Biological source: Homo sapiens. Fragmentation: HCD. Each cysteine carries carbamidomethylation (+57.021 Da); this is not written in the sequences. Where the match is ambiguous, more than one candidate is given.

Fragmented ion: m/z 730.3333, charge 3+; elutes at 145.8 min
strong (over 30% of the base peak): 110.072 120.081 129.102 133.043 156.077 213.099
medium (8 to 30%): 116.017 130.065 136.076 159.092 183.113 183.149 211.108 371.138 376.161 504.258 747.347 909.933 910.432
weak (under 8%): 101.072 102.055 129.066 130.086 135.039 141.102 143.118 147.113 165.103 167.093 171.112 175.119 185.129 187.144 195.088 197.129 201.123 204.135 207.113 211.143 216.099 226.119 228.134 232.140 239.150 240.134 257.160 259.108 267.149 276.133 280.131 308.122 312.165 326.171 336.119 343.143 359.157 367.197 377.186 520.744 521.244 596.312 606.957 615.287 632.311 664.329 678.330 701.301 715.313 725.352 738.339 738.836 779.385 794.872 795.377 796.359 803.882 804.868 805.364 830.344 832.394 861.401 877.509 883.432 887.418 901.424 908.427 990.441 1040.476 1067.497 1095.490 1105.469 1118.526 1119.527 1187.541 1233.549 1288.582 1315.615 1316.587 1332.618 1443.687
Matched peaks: imm. Q at 101.072; imm. E at 102.055; imm. H at 110.072; imm. F at 120.081; imm. C(cam) at 133.043; imm. Y at 136.076; y1 at 156.077; imm. W at 159.092; a2 at 183.113; int PL-28 at 183.149; y2-18 at 195.088; b2 at 211.108; int PL at 211.143; y2 at 213.099; int QK at 257.160; int FQ at 276.133; int PLD at 326.171; a3 at 343.143; b3 at 371.138; y3 at 376.161; y4 at 504.258; int PLDNR at 596.312; y14(3+) at 606.957; y5-17 at 615.287; y5 at 632.311; y11-18(2+) at 738.339; y11-17(2+) at 738.836; y11(2+) at 747.347; y6 at 779.385; y12(2+) at 804.868; y12(2+) iso1 at 805.364; y13(2+) at 861.401; y14-17(2+) at 901.424; y7 at 908.427; y14(2+) at 909.933; y14(2+) iso1 at 910.432; a9 at 1067.497; b9 at 1095.490
Potential peptides:
#1 [Gln->pyro-Glu]-QVCPLDNREWEFQKYGH	0.99
Modified residues: cyclisation to pyroglutamate on the N-terminus; Elemental formula: C98H137N27O29S; Error: -0.7 ppm; Share of listed intensity explained: 66%; Protein: E3 ubiquitin-protein ligase RBX1 (RBX1, P62877); Position in protein: 92-108; Neutral mass: 2187.978 Da; Residues whose order the peaks leave open: Q1-V2, N7-E9